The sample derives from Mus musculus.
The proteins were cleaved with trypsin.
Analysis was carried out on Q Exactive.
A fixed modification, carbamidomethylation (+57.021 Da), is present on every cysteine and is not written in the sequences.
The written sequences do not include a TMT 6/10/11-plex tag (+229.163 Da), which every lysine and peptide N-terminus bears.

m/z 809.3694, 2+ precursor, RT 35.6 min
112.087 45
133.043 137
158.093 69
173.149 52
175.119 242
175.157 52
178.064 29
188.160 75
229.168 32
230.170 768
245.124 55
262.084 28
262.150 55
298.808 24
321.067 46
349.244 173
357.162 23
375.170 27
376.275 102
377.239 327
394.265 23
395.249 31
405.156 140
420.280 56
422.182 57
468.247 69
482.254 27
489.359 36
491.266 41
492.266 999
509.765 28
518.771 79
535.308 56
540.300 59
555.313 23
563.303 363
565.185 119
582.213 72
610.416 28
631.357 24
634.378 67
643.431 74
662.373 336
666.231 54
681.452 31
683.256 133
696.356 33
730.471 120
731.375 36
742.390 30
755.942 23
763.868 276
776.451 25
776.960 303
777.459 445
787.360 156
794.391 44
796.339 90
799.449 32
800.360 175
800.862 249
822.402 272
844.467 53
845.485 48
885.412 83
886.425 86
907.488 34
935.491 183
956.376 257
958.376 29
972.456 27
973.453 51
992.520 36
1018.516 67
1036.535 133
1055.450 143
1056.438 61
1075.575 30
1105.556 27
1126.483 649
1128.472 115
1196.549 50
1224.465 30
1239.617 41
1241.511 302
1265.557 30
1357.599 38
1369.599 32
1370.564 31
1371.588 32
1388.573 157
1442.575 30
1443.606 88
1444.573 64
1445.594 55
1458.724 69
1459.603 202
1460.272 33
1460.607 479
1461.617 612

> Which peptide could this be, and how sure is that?
FDAVCLTCCSR
Reliability: 99%
Other possibilities: none in contention

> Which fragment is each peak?
y1 +R 175.119
y2 +S 262.150
y3 +C 422.182
y4 +C 582.213
y5 +T 683.256
y6 +L 796.339
y7 +C 956.376
y8 +V 1055.450
y9 +A 1126.483
y10 +D 1241.511
b1 +F 377.239
b2 +D 492.266
b3 +A 563.303
b4 +V 662.373
b5 +C 822.402
b6 +L 935.491
b7 +T 1036.535
y1-17 158.093
y2-17 245.124
y3-17 405.156
y4-17 565.185
y5-17 666.231
b7-18 1018.516
a1 349.244
a3 535.308
a4 634.378
a6 907.488
precursor-17^2 800.862
internal-TC 262.084
internal-CC 321.067
internal-CLT-18 357.162
internal-CLT 375.170
imm R-17 112.087
imm C(cam) 133.043
whole tag 230.170
Probably mixed in: FYTEDSPGLK, charge 2, m/z 807.94; its peaks: y1 376.275, y2 489.359, b2 540.300, y4 643.431, y5 730.471, b6 972.456, b9 1239.617